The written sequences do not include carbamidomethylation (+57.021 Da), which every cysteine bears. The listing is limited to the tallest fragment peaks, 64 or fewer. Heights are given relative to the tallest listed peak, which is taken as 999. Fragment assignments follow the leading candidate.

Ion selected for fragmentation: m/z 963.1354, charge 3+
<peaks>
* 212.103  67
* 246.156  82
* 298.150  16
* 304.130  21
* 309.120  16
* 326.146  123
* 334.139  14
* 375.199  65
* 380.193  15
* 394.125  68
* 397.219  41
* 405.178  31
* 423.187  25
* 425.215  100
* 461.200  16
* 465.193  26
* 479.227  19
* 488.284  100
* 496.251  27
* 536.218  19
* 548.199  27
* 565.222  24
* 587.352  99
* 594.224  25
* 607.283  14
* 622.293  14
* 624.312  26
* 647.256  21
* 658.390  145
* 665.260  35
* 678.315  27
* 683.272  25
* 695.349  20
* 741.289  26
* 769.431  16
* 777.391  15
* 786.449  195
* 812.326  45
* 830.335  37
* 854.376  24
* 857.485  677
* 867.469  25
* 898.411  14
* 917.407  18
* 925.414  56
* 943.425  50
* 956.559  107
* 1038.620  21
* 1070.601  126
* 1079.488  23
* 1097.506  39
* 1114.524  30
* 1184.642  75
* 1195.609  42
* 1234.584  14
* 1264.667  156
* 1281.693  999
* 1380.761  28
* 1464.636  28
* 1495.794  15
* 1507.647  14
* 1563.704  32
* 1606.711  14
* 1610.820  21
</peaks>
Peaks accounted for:
1264.667 → y11-NH3
1281.693 → y11
1464.636 → b13
1606.711 → b15
Suggested sequence: YGAIPINFDEDNDAAEKIIEQTAGHR
Confidence: very low, 35%
Next best: FDTTGSQLTLASYRYSDPQFLSYAR, very low, 15%; none of these, low, 50%
Neutral mass: 2886.384 Da

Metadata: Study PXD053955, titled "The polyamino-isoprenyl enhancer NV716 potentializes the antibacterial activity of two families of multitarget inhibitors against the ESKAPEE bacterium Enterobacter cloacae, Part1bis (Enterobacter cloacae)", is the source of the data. Taxon: Enterobacter cloacae. Sample details: strain: ATCC 23355; material: cell lysate; extract: streptavidin enrichment of click-labelled proteins. Peptides were generated by digestion with trypsin. Acquired on Q Exactive Plus. Fragments with a clear isotope pattern were recalculated as singly charged ions.